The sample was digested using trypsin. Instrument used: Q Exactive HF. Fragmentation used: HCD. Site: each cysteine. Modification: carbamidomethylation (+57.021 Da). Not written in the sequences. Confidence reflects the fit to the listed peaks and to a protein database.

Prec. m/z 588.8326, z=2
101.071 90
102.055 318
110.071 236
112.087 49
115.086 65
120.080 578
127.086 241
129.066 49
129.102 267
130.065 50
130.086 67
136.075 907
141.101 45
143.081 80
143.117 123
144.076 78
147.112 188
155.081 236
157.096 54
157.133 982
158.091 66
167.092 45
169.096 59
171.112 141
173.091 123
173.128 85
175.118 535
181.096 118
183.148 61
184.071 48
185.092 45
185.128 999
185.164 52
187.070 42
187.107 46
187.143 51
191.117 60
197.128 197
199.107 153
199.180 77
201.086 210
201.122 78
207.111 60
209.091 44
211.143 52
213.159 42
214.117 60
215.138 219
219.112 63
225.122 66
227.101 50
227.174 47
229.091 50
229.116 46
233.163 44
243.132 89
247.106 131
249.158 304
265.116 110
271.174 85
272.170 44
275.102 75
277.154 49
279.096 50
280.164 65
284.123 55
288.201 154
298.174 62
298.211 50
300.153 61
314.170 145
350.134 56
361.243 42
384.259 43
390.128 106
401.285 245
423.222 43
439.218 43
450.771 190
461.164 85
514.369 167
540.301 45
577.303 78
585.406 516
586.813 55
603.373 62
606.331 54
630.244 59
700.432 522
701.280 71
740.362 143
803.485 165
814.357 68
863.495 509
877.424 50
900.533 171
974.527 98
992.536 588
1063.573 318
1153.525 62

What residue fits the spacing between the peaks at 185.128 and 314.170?
With a residue mass of 129.043, glutamate (E) matches the gap of 129.042.

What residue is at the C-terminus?
R, arginine.

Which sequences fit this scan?
LAEYDALLIR (99%)

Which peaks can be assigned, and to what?
102.055 is Imm-E, 112.087 is Imm-R-17, 136.075 is Imm-Y, 157.133 is a2, 158.091 is y1-17, 173.091 is internal AE-28, 175.118 is y1, 185.128 is b2, 187.070 is internal DA, 199.180 is internal LL-28, 201.086 is internal AE, 227.174 is internal LL, 271.174 is y2-17, 279.096 is internal YD, 288.201 is y2, 298.211 is internal ALL, 300.153 is internal DAL, 314.170 is b3, 350.134 is internal YDA, 384.259 is y3-17, 401.285 is y3, 514.369 is y4, 585.406 is y5, 700.432 is y6, 863.495 is y7, 974.527 is y8-18, 992.536 is y8, 1063.573 is y9

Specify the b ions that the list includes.
b2 and b3.

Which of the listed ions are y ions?
y1, y2, y3, y4, y5, y6, y7, y8 and y9.

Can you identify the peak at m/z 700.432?
Peak at m/z 700.432, assigned y6: the last 6 residues (DALLIR), charge 1+.

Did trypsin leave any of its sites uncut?
None present.